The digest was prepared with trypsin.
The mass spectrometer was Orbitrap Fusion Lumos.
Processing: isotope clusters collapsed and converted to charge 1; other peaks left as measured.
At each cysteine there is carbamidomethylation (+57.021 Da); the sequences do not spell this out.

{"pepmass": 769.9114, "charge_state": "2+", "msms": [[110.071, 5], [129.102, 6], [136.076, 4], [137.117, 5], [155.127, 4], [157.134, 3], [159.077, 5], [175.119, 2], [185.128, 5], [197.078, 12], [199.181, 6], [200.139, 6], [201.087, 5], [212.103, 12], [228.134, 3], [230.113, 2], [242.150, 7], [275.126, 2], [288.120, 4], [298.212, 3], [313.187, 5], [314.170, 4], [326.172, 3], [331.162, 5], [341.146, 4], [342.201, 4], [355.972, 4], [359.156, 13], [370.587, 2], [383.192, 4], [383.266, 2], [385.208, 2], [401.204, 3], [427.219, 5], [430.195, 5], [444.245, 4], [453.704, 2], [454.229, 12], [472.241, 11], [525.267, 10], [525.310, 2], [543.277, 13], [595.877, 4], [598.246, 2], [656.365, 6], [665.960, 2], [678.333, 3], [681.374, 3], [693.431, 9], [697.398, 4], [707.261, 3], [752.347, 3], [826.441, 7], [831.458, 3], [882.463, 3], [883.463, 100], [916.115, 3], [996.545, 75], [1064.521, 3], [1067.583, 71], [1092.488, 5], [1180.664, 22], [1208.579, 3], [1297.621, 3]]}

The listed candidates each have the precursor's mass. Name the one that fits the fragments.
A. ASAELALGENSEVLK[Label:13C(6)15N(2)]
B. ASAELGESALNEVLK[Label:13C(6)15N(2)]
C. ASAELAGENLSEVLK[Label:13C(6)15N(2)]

Selected: A, ASAELALGENSEVLK[Label:13C(6)15N(2)].

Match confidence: very high, 99%
Ion assignments: {"y1": 155.127, "y6": 697.398, "y7": 826.441, "y8": 883.463, "y9": 996.545, "y10": 1067.583, "y11": 1180.664, "b2": 159.077, "b3": 230.113, "b4": 359.156, "b5": 472.241, "b6": 543.277, "b7": 656.365, "y1-H2O": 137.117, "b3-H2O": 212.103, "b4-H2O": 341.146, "b5-H2O": 454.229, "b6-H2O": 525.267, "a4": 331.162, "a5": 444.245, "int. LA-CO": 157.134, "int. LA": 185.128, "int. AE": 201.087, "int. ALG": 242.150, "int. SAE": 288.120, "int. LAL": 298.212, "int. AEL": 314.170, "int. EVL": 342.201, "int. AELA": 385.208, "int. SAEL": 401.204, "int. NSEV": 430.195}